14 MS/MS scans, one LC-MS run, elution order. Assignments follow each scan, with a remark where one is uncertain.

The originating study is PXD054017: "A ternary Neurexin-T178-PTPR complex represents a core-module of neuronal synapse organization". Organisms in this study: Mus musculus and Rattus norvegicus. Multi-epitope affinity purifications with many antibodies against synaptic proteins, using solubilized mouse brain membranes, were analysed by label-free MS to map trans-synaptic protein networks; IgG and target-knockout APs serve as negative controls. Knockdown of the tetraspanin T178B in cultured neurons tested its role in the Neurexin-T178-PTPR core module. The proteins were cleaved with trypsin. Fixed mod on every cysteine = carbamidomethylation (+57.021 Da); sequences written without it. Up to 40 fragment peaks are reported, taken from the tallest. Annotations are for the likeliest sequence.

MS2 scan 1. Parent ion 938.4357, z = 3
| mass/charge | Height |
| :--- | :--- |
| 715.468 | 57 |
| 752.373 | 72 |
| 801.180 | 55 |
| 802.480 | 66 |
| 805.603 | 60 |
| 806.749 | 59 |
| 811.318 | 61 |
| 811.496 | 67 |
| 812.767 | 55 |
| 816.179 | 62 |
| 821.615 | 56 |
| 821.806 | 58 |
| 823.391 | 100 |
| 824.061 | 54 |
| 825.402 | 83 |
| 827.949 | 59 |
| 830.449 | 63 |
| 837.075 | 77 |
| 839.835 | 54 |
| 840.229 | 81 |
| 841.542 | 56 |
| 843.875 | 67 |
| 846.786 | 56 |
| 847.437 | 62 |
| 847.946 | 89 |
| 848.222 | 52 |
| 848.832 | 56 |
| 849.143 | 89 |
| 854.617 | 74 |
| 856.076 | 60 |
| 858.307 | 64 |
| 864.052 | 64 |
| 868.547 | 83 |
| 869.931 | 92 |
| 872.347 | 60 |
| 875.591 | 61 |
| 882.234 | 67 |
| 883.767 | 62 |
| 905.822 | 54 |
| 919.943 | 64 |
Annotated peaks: no ion series assigned
Proposed sequence: unknown
Observed mass: 2812.285 Da

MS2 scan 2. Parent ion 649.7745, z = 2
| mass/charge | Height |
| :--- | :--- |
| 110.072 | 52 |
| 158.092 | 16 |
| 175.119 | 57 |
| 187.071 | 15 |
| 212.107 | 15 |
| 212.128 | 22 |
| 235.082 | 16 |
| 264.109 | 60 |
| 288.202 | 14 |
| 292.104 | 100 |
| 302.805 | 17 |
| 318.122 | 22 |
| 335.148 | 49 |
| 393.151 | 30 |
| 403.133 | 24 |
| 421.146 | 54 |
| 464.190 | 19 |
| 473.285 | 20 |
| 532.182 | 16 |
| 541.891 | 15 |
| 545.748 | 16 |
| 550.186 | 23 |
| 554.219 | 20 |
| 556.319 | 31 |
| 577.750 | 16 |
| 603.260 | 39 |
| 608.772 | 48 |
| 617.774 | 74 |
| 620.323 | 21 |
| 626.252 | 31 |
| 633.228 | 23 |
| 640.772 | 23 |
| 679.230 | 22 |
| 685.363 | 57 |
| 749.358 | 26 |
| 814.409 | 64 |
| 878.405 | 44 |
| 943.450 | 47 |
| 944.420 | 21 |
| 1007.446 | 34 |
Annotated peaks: no ion series assigned
Proposed sequence: not identified
Observed mass: 1297.534 Da

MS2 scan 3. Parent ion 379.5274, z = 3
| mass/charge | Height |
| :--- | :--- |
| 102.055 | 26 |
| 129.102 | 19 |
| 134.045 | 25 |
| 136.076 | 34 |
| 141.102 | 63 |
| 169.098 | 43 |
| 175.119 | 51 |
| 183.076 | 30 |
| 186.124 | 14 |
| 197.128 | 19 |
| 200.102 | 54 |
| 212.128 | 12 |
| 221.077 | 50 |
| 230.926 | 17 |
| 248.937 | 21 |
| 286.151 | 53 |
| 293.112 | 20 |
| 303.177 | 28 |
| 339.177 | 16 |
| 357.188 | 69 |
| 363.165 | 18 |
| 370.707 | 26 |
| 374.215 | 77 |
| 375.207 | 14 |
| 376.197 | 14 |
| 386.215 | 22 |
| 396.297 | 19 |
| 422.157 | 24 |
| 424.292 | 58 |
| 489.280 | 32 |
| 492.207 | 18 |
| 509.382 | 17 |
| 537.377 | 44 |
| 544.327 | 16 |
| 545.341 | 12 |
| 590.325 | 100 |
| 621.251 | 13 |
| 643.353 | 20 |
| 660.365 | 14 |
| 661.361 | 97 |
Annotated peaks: no ion series assigned
Proposed sequence: unidentified
Observed mass: 1135.560 Da

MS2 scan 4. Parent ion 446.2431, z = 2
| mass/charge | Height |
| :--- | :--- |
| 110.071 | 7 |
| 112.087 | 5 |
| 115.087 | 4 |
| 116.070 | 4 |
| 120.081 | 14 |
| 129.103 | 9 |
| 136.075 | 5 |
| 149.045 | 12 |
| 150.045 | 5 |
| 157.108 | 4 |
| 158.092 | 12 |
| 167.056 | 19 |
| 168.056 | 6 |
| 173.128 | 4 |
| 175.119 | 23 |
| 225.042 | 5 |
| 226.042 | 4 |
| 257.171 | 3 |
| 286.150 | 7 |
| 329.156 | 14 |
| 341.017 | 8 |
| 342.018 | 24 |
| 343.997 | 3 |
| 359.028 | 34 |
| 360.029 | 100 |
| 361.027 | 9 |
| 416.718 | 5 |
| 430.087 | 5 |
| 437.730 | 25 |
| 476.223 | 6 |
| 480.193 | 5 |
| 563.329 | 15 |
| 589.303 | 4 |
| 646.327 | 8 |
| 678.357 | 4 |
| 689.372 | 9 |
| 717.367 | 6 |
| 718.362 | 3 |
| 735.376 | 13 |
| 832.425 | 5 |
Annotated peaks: no ion series assigned
Proposed sequence: unknown
Observed mass: 890.472 Da

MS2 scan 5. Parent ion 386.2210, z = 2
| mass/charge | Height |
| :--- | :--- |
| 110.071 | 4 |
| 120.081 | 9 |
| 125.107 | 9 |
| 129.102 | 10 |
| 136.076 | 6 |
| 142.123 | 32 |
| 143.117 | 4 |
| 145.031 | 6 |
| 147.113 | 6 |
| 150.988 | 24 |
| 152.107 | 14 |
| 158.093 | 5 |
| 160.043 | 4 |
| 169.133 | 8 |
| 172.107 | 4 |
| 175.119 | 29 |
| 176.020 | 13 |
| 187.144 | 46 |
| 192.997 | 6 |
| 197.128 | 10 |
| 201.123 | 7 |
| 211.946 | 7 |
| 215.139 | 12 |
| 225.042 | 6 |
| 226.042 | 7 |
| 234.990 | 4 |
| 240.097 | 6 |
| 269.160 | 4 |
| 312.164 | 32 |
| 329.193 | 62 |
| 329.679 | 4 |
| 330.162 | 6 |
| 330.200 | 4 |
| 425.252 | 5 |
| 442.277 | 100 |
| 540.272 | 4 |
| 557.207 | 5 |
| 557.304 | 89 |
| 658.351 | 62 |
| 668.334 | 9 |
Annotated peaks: 175.12 (y1) | 329.19 (y3) | 442.28 (y4) | 557.30 (y5) | 658.35 (y6) | 329.68 (y6²⁺) | 215.14 (b2) | 330.16 (b3) | 158.09 (y1-NH3) | 312.16 (y3-NH3) | 425.25 (y4-NH3) | 540.27 (y5-NH3) | 197.13 (b2-H2O) | 187.14 (a2)
Proposed sequence: ITDLGPR
Confidence in the match: 85%
Lower-ranked matches: none close
Modifications: none; Error: -1.6 ppm; Observed mass: 770.427 Da

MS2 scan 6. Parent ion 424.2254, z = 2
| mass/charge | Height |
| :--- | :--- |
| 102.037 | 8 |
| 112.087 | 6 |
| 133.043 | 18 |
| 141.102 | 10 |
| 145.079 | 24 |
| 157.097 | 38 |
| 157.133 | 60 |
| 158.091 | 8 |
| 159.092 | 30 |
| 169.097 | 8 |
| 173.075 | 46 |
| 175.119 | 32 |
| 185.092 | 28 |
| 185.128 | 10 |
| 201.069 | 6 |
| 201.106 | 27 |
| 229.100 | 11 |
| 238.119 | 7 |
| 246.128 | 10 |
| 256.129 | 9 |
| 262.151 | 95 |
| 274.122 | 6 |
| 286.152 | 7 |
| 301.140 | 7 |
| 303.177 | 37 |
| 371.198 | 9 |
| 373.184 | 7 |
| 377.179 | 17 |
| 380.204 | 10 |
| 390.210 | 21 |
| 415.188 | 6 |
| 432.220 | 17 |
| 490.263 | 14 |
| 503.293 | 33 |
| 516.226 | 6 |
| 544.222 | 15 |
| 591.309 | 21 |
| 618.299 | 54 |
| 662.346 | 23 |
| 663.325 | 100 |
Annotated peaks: 175.12 (y1) | 390.21 (y3) | 503.29 (y4) | 663.33 (y5) | 185.13 (b2) | 158.09 (y1-NH3) | 373.18 (y3-NH3) | 157.13 (a2) | 112.09 (R-NH3 immonium) | 133.04 (C(cam) immonium)
Proposed sequence: ALCLNTR
Confidence in the match: 80%
Lower-ranked matches: none close
Observed mass: 846.436 Da

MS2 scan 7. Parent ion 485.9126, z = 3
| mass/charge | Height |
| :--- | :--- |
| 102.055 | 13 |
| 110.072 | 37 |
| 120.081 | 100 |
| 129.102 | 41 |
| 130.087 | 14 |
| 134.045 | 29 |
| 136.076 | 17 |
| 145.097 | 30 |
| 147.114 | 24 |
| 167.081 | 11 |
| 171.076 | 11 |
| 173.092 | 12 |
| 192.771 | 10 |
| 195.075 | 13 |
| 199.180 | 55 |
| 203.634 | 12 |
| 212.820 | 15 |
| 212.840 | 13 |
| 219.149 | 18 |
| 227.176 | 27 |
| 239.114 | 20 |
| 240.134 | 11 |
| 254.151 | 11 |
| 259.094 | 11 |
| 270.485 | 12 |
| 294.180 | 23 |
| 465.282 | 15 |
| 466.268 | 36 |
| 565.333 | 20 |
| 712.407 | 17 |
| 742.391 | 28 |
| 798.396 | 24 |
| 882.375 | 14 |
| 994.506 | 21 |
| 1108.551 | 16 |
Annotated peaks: no ion series assigned
Proposed sequence: no peptide assigned
Observed mass: 1454.716 Da

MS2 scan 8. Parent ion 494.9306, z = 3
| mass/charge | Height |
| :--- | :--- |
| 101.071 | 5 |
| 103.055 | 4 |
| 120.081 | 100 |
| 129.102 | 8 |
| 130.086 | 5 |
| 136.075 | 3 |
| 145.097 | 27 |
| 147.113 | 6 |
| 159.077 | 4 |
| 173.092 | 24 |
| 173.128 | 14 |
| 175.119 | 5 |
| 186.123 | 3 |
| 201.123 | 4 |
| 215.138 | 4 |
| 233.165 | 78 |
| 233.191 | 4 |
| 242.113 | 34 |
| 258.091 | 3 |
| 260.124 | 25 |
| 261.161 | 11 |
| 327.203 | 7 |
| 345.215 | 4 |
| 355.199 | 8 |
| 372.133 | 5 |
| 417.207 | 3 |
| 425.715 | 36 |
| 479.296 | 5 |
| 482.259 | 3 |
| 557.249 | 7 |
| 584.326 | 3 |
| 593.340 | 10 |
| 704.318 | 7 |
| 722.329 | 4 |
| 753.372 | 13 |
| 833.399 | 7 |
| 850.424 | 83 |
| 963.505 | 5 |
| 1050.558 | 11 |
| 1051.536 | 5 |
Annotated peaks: no ion series assigned
Proposed sequence: unknown
Observed mass: 1481.770 Da

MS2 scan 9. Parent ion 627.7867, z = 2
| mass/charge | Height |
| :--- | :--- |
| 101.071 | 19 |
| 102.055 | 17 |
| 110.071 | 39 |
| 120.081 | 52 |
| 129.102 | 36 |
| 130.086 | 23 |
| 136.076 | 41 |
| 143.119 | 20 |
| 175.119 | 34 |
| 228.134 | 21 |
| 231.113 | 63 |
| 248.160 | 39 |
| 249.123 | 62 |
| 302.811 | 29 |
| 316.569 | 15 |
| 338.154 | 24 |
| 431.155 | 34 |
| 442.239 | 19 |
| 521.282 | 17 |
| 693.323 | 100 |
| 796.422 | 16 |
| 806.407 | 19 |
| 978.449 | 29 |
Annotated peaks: no ion series assigned
Proposed sequence: no peptide assigned
Observed mass: 1253.559 Da

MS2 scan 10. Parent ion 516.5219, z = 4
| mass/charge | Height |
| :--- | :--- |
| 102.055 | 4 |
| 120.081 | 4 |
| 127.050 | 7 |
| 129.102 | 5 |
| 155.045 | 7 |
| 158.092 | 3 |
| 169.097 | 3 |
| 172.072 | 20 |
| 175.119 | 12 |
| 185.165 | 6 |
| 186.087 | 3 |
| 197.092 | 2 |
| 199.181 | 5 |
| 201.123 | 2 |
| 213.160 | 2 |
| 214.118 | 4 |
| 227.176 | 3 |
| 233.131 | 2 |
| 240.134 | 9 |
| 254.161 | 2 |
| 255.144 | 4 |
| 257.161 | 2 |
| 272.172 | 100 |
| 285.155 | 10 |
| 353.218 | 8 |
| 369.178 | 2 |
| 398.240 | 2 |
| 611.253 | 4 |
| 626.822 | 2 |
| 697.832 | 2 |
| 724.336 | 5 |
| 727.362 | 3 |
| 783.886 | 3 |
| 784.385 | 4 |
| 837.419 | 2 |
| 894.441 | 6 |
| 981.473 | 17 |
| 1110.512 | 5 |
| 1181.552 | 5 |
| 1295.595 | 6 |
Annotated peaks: 175.12 (y1) | 272.17 (y2) | 626.82 (y11²⁺) | 783.89 (y14²⁺) | 172.07 (b2) | 285.16 (b3) | 398.24 (b4) | 158.09 (y1-NH3) | 254.16 (y2-H2O) | 255.14 (y2-NH3) | 155.05 (b2-NH3) | 257.16 (a3) | 185.17 (int. LV-CO) | 186.09 (int. NA) | 199.18 (int. LL-CO) | 201.12 (int. LS) | 213.16 (int. LV) | 214.12 (int. VN) | 227.18 (int. LL) | 102.06 (E immonium) | 784.39 (y14²⁺+i)
Proposed sequence: GNLLVNAESGLLSHDRDPR
Confidence in the match: 90%
Lower-ranked matches: none close
Modifications: none; Error: +1.4 ppm; From protein: Synaptotagmin-11 (Syt11, O08835); Observed mass: 2062.058 Da

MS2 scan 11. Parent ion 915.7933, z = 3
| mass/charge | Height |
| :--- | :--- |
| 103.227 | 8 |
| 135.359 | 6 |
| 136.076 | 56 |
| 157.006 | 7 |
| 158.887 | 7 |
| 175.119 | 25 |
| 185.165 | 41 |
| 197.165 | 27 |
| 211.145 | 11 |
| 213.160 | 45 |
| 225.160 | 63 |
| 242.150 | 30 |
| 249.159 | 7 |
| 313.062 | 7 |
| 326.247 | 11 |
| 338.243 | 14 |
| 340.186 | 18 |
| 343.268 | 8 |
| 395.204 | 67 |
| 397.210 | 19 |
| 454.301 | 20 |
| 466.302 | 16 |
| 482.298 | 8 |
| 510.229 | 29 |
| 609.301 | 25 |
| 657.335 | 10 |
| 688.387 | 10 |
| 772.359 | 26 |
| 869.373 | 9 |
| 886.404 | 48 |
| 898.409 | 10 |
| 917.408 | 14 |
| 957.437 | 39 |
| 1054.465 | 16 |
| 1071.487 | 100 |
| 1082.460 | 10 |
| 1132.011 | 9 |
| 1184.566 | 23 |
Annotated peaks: no ion series assigned
Proposed sequence: no confident match
Observed mass: 2744.358 Da

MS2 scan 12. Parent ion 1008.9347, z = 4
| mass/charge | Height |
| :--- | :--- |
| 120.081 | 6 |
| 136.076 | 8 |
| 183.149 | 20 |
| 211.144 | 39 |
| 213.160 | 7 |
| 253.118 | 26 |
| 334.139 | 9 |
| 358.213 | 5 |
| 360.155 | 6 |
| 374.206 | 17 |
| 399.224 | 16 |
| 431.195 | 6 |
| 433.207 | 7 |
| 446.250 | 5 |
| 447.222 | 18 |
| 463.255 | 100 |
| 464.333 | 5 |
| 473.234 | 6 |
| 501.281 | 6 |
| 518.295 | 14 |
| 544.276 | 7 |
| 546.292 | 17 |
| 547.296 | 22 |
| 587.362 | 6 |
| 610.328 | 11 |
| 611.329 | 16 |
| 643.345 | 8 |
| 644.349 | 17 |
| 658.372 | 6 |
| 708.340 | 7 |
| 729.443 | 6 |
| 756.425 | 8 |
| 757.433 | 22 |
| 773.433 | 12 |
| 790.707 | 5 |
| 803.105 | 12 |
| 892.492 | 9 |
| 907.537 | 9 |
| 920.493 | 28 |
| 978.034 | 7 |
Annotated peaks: no ion series assigned
Proposed sequence: none found
Observed mass: 4031.710 Da

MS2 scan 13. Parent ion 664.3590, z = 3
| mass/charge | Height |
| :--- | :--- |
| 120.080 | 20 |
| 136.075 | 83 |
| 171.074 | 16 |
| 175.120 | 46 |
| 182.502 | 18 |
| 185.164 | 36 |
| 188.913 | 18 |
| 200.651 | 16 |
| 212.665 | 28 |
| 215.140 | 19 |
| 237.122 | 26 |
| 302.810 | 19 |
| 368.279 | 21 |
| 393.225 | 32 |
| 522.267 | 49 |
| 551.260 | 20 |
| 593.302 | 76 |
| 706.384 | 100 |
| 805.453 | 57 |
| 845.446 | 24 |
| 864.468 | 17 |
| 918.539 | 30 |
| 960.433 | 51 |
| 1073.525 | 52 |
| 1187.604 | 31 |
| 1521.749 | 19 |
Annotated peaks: 175.12 (y1) | 393.23 (y3) | 522.27 (y4) | 593.30 (y5) | 706.38 (y6) | 805.45 (y7) | 918.54 (y8) | 960.43 (b9) | 1073.53 (b10) | 237.12 (a2) | 215.14 (int. LT) | 120.08 (F immonium) | 136.08 (Y immonium)
Proposed sequence: YTSALTHDAILVIAEAFR
Confidence in the match: 90%
Lower-ranked matches: none close
Modifications: none; Error: +1.4 ppm; Observed mass: 1990.055 Da

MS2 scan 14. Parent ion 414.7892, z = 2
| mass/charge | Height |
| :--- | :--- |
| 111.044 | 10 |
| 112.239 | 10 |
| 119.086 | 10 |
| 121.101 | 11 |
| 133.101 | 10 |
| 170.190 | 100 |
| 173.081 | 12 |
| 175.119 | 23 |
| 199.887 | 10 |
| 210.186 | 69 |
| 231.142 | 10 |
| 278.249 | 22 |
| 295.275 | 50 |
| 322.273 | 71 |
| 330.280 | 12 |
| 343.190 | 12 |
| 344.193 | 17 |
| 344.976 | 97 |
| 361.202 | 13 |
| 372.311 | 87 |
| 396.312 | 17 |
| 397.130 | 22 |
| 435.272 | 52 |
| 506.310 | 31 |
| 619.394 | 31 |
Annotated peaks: no ion series assigned
Proposed sequence: no reliable match
Observed mass: 827.564 Da